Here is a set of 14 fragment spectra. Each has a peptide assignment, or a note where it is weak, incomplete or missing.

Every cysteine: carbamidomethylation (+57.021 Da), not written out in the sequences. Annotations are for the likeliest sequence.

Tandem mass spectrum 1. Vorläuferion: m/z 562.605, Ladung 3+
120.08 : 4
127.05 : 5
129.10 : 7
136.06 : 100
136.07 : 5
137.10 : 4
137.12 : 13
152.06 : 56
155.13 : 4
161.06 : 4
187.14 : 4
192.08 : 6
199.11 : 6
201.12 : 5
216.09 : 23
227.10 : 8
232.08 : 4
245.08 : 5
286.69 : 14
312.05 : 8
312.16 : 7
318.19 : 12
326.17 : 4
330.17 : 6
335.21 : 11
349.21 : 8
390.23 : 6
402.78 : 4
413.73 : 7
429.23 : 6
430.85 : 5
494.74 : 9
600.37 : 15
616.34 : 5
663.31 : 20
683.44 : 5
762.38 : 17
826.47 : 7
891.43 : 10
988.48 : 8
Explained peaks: 136.07 Imm-Y; 137.12 y(1)-H2O; 155.13 y(1); 312.16 int EVT-H2O; 318.19 y(2); 326.17 int PEV; 330.17 int EVT; 349.21 b(7)-H3PO4++; 390.23 b(4)-H3PO4; 413.73 b(8)-H3PO4++; 429.23 y(3)-H2O; 494.74 y(8)++; 600.37 b(6)-H3PO4; 663.31 y(5); 762.38 y(6); 826.47 b(8)-H3PO4; 891.43 y(7); 988.48 y(8)
Suggested sequence: S[Phospho]PSK[Label:13C(6)15N(2)]PLPEVTDEYK[Label:13C(6)15N(2)]
Reliability: 0.80
Alternative assignments: SPS[Phospho]K[Label:13C(6)15N(2)]PLPEVTDEYK[Label:13C(6)15N(2)], 0.20

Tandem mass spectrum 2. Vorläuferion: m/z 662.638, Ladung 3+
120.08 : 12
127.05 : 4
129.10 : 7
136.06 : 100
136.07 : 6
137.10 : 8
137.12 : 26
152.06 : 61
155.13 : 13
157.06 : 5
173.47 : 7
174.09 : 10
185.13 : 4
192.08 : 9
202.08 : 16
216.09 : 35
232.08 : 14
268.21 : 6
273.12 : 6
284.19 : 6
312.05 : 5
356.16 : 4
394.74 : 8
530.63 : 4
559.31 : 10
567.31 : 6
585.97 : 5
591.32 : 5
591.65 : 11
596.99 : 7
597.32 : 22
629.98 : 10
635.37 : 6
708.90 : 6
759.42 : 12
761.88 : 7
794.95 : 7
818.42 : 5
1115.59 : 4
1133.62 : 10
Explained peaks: nothing assigned
Suggested sequence: unassigned

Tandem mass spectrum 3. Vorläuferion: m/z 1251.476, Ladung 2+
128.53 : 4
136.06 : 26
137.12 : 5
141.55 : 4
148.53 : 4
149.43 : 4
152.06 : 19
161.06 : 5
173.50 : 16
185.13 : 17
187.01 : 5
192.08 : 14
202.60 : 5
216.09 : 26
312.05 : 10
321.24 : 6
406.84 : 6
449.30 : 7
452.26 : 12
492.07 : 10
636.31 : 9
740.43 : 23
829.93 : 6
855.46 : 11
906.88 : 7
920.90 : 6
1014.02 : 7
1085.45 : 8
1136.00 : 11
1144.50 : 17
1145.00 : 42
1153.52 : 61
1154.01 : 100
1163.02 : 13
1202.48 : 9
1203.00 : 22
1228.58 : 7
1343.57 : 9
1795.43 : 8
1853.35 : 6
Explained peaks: 185.13 y(1); 321.24 y(2); 449.30 y(3); 452.26 b(4); 636.31 b(6)-H3PO4; 740.43 y(5); 855.46 y(6); 1202.48 precursor-H3PO4++; 1203.00 precursor-H3PO4++ M+1; 1228.58 y(9); 1343.57 y(10)
Suggested sequence: K[Label:13C(6)15N(2)]SLDS[Phospho]DES[Phospho]EDEEDDYQQK[Label:13C(6)15N(2)]R[Label:13C(6)15N(4)]
Reliability: 0.95
Alternative assignments: none in contention
Modifications: a heavy SILAC label on K1, phosphorylation on S5, phosphorylation on S8, a heavy SILAC label on K18 and a heavy SILAC label on R19

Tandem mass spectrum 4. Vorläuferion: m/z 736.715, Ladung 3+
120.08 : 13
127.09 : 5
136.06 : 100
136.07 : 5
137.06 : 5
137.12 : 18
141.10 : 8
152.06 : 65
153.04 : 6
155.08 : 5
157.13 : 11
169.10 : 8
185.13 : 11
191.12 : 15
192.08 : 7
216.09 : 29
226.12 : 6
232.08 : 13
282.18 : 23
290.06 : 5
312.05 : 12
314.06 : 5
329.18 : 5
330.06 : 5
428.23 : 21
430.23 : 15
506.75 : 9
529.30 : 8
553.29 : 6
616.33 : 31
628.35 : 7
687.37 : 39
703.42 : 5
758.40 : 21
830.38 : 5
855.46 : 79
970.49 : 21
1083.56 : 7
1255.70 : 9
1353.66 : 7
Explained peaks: 120.08 Imm-F; 141.10 int PA-CO; 169.10 int PA; 185.13 y(1); 191.12 a(2); 329.18 y(3); 428.23 y(9)++; 430.23 y(4); 506.75 b(8)++; 529.30 y(5); 553.29 b(5)-H3PO4; 616.33 y(6); 628.35 b(11)-H3PO4++; 687.37 y(7); 703.42 int PK[Label:13C(6)15N(2)]QILD; 758.40 y(8); 855.46 y(9); 970.49 y(10); 1083.56 y(11); 1255.70 b(11)-H3PO4
Suggested sequence: AFK[Label:13C(6)15N(2)]ES[Phospho]PK[Label:13C(6)15N(2)]QILDPAASVTGSR[Label:13C(6)15N(4)]
Reliability: 0.99
Alternative assignments: none in contention
Modifications: a heavy SILAC label on K3, phosphorylation on S5, a heavy SILAC label on K7 and a heavy SILAC label on R20

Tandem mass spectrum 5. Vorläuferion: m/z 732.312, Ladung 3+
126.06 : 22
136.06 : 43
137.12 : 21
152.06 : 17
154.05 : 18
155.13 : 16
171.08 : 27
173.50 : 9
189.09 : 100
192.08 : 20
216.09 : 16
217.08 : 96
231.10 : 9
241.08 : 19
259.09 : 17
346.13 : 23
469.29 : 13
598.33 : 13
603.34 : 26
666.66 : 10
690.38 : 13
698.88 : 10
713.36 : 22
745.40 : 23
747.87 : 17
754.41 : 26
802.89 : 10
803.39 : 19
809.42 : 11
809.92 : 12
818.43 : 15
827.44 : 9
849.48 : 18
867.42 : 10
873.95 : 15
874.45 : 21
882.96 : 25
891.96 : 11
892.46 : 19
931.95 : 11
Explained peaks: nothing assigned
Suggested sequence: unassigned

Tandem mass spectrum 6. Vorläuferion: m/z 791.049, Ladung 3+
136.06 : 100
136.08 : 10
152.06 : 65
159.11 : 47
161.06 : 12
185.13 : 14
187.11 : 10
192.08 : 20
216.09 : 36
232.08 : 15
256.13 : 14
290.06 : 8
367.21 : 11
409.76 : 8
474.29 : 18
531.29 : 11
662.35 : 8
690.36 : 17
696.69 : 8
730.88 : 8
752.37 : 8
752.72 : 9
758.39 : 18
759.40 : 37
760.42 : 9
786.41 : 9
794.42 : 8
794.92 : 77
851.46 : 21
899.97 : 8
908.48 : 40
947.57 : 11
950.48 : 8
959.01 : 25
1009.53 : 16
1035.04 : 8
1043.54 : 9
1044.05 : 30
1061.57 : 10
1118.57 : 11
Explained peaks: 159.11 a(2); 185.13 y(1); 187.11 b(2); 256.13 b(3)-H3PO4; 409.76 y(7)++; 474.29 y(8)++; 662.35 y(11)++; 730.88 y(12)++; 758.39 precursor-H3PO4+++; 759.40 y(13)++; 786.41 y(14)-NH3++; 794.92 y(14)++; 851.46 y(15)++; 899.97 y(16)-NH3++; 908.48 y(16)++; 947.57 y(8); 950.48 b(10)-H3PO4; 959.01 y(17)++; 1009.53 y(18)++; 1044.05 y(19)-H3PO4++
Suggested sequence: SVS[Phospho]TTNIAGHFNDESPLGLR[Label:13C(6)15N(4)]R[Label:13C(6)15N(4)]
Reliability: 0.95
Alternative assignments: none in contention
Modifications: phosphorylation on S3, a heavy SILAC label on R20 and a heavy SILAC label on R21

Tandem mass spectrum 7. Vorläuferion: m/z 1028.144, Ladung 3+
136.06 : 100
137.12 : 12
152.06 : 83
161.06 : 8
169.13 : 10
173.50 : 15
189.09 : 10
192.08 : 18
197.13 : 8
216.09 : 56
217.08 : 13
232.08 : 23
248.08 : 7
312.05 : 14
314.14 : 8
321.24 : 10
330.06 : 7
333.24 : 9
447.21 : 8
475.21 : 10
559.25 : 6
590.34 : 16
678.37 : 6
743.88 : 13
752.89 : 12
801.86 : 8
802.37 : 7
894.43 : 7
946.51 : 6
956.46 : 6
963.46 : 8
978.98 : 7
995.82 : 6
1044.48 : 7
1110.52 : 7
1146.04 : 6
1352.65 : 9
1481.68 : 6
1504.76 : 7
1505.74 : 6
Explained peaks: nothing assigned
Suggested sequence: no peptide assigned

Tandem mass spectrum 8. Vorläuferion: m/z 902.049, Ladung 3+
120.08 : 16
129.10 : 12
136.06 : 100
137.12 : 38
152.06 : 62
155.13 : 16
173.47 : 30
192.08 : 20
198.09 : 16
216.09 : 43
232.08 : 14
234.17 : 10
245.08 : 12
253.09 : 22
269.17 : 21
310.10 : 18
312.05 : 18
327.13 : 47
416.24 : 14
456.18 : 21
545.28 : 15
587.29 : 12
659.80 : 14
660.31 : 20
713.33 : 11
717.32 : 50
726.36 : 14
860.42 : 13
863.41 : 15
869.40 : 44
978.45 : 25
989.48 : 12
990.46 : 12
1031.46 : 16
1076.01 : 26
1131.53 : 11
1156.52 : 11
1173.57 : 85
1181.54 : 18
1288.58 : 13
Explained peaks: 120.08 Imm-F; 137.12 y(1)-H2O; 155.13 y(1); 198.09 b(2)-H3PO4; 234.17 int PK[Label:13C(6)15N(2)]; 245.08 int DE; 253.09 int HD; 269.17 y(2); 327.13 b(3)-H3PO4; 416.24 y(3); 456.18 b(4)-H3PO4; 545.28 y(4); 587.29 y(10)++; 659.80 b(11)-H3PO4++; 660.31 y(5); 713.33 y(12)++; 717.32 b(12)-H3PO4++; 726.36 int PK[Label:13C(6)15N(2)]DTFE; 860.42 y(7); 869.40 precursor-H3PO4+++; 989.48 y(8); 1031.46 b(18)-H3PO4++; 1076.01 y(18)++; 1131.53 y(19)-H2O++; 1156.52 y(10)-NH3; 1173.57 y(10); 1181.54 b(10)-H3PO4; 1288.58 y(11)
Suggested sequence: S[Phospho]QEEPK[Label:13C(6)15N(2)]DTFEHDPSESIDEFNK[Label:13C(6)15N(2)]
Reliability: 0.98
Alternative assignments: none in contention
Modifications: phosphorylation on S1, a heavy SILAC label on K6 and a heavy SILAC label on K22

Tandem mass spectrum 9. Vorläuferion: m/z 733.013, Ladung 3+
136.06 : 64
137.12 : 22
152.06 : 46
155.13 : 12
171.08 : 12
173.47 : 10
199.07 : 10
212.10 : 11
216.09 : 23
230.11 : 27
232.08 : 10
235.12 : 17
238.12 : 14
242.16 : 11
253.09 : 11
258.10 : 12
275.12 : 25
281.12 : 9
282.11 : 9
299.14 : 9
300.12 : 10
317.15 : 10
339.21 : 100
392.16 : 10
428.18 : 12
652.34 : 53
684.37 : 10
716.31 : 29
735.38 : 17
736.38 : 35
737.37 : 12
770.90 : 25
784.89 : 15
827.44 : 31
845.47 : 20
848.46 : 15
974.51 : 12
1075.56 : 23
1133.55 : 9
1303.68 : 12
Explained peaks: 137.12 y(1)-H2O; 155.13 y(1); 199.07 b(2)-H2O; 212.10 int TQ-H2O; 230.11 int TQ; 242.16 y(2); 299.14 int STQ-H2O; 300.12 b(3)-H2O; 317.15 int STQ; 339.21 y(3); 428.18 b(4)-H2O; 652.34 y(6); 736.38 y(14)++; 770.90 y(15)-H3PO4++; 845.47 y(8); 974.51 y(9); 1075.56 y(10); 1303.68 y(12)
Suggested sequence: ESTQLS[Phospho]PADLTEGK[Label:13C(6)15N(2)]PTDPSK[Label:13C(6)15N(2)]
Reliability: 0.99
Alternative assignments: none in contention
Modifications: phosphorylation on S6, a heavy SILAC label on K14 and a heavy SILAC label on K20

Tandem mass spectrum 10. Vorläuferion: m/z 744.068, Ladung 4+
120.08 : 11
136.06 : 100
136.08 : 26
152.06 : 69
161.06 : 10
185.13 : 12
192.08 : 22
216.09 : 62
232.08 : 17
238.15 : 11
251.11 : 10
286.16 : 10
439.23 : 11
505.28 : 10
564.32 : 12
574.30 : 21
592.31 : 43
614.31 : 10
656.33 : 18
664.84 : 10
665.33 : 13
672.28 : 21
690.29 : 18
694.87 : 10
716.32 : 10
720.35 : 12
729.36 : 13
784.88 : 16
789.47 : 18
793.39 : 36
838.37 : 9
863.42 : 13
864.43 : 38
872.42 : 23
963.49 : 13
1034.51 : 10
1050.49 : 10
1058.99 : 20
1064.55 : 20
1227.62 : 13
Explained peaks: 120.08 Imm-F; 136.08 Imm-Y; 185.13 y(1); 238.15 b(2); 505.28 b(5)-H2O; 592.31 b(6)-H3PO4; 614.31 y(10)++; 656.33 y(5); 664.84 y(11)++; 665.33 y(11)++ M+1; 672.28 b(6)-H2O; 690.29 b(6); 720.35 y(12)-H2O++; 729.36 y(12)++; 784.88 y(13)-NH3++; 793.39 y(6); 863.42 y(15)-H2O++; 864.43 y(7); 872.42 y(15)++; 963.49 y(8); 1064.55 y(9); 1227.62 y(10)
Suggested sequence: R[Label:13C(6)15N(4)]APSTS[Phospho]PS[Phospho]FEGTQETYTVAHEENVR[Label:13C(6)15N(4)]
Reliability: 0.40
Alternative assignments: R[Label:13C(6)15N(4)]APS[Phospho]TSPS[Phospho]FEGTQETYTVAHEENVR[Label:13C(6)15N(4)], 0.25; R[Label:13C(6)15N(4)]APSTS[Phospho]PSFEGT[Phospho]QETYTVAHEENVR[Label:13C(6)15N(4)], 0.10; R[Label:13C(6)15N(4)]APS[Phospho]TSPSFEGT[Phospho]QETYTVAHEENVR[Label:13C(6)15N(4)], 0.10; something unlisted, 0.15

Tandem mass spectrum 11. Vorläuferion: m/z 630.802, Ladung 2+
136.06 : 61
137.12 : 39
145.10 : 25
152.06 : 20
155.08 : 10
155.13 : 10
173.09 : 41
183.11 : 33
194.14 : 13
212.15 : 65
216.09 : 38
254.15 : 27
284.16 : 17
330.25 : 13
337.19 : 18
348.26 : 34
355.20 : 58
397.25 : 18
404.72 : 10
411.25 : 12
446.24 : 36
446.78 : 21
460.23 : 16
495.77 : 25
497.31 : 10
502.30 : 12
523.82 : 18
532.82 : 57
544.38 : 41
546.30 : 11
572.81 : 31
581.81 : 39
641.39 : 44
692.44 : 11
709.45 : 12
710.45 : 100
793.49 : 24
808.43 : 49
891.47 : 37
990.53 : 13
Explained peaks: 137.12 y(1)-H2O; 145.10 a(2); 155.08 b(2)-H2O; 155.13 y(1); 173.09 b(2); 194.14 y(2)-H2O; 212.15 y(2); 254.15 b(3)-H2O; 330.25 y(3)-H2O; 348.26 y(3); 355.20 b(4)-H3PO4; 404.72 y(7)++; 446.24 y(8)-H3PO4++; 495.77 y(9)-H3PO4++; 544.38 y(5); 546.30 y(10)-H3PO4++; 581.81 precursor-H3PO4++; 710.45 y(7)-H3PO4; 808.43 y(7); 891.47 y(8)-H3PO4; 990.53 y(9)-H3PO4
Suggested sequence: ATVT[Phospho]PS[Phospho]PVK[Label:13C(6)15N(2)]GK[Label:13C(6)15N(2)]
Reliability: 0.99
Alternative assignments: none in contention
Modifications: phosphorylation on T4, phosphorylation on S6, a heavy SILAC label on K9 and a heavy SILAC label on K11

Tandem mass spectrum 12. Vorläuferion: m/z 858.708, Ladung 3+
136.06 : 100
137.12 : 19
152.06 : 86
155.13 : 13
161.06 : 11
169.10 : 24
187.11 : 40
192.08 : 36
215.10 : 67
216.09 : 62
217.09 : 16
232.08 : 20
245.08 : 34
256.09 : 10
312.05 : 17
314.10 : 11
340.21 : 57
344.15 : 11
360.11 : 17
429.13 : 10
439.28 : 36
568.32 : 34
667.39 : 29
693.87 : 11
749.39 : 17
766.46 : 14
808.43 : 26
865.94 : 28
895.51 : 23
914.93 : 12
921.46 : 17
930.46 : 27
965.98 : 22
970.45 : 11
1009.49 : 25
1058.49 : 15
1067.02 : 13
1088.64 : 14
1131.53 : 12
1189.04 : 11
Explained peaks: 137.12 y(1)-H2O; 155.13 y(1); 187.11 a(2); 215.10 b(2); 217.09 int DT; 245.08 int DE; 340.21 y(3); 344.15 b(3); 360.11 int DED; 439.28 y(4); 568.32 y(5); 667.39 y(6); 693.87 y(13)-H3PO4++; 766.46 y(7); 808.43 y(15)-H3PO4++; 865.94 y(16)-H3PO4++; 895.51 y(8); 914.93 y(16)++; 930.46 y(17)-H3PO4++; 965.98 y(18)-H3PO4++; 970.45 y(17)-H2O++; 1009.49 y(19)-H3PO4++; 1058.49 y(19)++; 1067.02 y(20)-H3PO4++; 1088.64 y(10); 1131.53 y(21)-H3PO4++; 1189.04 y(22)-H3PO4++
Suggested sequence: VDEDSAEDTQS[Phospho]NDGK[Label:13C(6)15N(2)]EVVEVGQK[Label:13C(6)15N(2)]
Reliability: 0.90
Alternative assignments: VDEDSAEDT[Phospho]QSNDGK[Label:13C(6)15N(2)]EVVEVGQK[Label:13C(6)15N(2)], 0.10
Modifications: phosphorylation on S11, a heavy SILAC label on K15 and a heavy SILAC label on K23

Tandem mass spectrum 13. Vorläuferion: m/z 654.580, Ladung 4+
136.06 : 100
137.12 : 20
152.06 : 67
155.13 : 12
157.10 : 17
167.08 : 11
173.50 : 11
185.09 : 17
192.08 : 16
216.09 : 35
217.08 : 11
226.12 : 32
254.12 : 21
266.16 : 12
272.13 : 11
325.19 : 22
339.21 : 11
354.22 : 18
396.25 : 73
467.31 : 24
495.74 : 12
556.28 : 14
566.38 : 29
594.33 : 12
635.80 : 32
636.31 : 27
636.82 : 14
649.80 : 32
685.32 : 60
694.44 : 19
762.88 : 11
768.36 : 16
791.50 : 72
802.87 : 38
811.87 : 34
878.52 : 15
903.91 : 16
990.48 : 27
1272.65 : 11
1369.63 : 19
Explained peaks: nothing assigned
Suggested sequence: no reliable match

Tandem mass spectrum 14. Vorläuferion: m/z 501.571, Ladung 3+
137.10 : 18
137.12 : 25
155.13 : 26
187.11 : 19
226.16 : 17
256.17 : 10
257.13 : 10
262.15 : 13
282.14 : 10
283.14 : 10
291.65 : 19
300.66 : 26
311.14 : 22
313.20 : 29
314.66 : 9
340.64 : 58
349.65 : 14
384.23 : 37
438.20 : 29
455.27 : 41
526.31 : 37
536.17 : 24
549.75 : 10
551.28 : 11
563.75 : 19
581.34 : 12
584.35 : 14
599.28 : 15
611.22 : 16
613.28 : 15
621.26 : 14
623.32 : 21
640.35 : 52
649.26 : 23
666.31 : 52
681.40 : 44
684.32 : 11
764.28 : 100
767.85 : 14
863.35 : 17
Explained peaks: 137.12 y(1)-H2O; 155.13 y(1); 226.16 y(2); 257.13 int NAA; 313.20 y(3); 384.23 y(4); 438.20 b(4)-H3PO4; 455.27 y(5); 526.31 y(6); 536.17 b(4); 551.28 b(5)-H3PO4; 621.26 a(5); 623.32 y(7)-NH3; 640.35 y(7); 649.26 b(5); 666.31 b(6)-H3PO4; 764.28 b(6); 863.35 b(7)
Suggested sequence: SR[Label:13C(6)15N(4)]S[Phospho]DIDVNAAASAK[Label:13C(6)15N(2)]
Reliability: 0.60
Alternative assignments: S[Phospho]R[Label:13C(6)15N(4)]SDIDVNAAASAK[Label:13C(6)15N(2)], 0.40

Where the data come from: The sample was prepared from Homo sapiens. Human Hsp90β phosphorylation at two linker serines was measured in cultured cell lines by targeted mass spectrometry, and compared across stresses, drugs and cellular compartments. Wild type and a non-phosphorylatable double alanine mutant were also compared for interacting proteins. These spectra were measured on Orbitrap Fusion.